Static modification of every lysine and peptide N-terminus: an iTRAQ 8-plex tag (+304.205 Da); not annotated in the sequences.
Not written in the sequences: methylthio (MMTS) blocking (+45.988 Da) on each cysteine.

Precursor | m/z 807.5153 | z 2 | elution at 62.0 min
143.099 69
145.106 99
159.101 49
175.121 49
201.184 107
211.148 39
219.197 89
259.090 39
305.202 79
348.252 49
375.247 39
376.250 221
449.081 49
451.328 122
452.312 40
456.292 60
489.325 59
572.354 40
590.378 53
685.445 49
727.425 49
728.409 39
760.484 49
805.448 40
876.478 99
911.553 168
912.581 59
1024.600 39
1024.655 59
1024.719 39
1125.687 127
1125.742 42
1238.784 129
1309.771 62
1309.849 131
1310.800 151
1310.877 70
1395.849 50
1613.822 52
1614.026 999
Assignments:
175.12: y(1)
348.25: a(1)
376.25: b(1)
456.29: y(4)
489.33: b(2)
590.38: b(3)
685.45: b(4)-H2O
760.48: b(5)
911.55: y(9)
1024.66: y(10)
1125.69: y(11)
1238.78: y(12)
1614.03: p
Ranking:
* ALTLGALTLPLAR (confidence 99%)
Theoretical neutral mass: 1613.0183 Da | Explained intensity: 54% | Cleavages seen: 7 of 12 | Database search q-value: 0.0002 | From protein: Extended synaptotagmin-1 (ESYT1, Q9BSJ8) | Protein's organism: Homo sapiens | Neutral mass: 1613.016 Da

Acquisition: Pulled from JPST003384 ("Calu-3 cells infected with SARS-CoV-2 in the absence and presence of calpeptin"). Sample from Homo sapiens. Conditions of this sample: strain: Calu-3; material: cells. Cleavage enzyme: trypsin. The instrument was TripleTOF 5600.